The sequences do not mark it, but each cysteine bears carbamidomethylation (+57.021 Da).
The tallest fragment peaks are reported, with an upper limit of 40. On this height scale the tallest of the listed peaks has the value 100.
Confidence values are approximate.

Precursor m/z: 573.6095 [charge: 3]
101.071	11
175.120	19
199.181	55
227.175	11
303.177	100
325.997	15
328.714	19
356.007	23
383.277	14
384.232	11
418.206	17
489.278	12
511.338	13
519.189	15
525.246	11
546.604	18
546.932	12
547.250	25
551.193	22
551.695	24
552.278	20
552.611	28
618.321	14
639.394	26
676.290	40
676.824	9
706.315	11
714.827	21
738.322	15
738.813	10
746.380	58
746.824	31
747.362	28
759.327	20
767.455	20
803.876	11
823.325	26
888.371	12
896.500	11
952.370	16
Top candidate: LIRQQQEM(ox)EEDQR 99%
PTMs: oxidation on M8; Molecular formula: C68H115N23O27S; Backbone bonds with an ion: 11 of 12; Protein: Focal adhesion kinase 1 (PTK2, Q05397); Location: 812-824
Identified fragments: y1 = 175.120, y2 = 303.177, y3 = 418.206, y4 = 547.250, y5 = 676.290, y6 = 823.325, y7 = 952.370, y11^2+ = 746.824, b2 = 227.175, b3 = 383.277, b4 = 511.338, b5 = 639.394, b6 = 767.455, b6^2+ = 384.232, b7 = 896.500, y6-CH4SO = 759.327, y7-CH4SO = 888.371, y11-CH4SO^2+ = 714.827, y11-NH3^2+ = 738.322, a2 = 199.181, prec-CH4SO^3+ = 552.278, imm Q = 101.071, prec-CH4SO^3+ 13C = 552.611

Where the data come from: organism=Homo sapiens. Recorded for this sample: material: cultured breast cancer cells; fraction: 01. The proteins underwent trypsin digestion. Spectra were acquired by HCD fragmentation.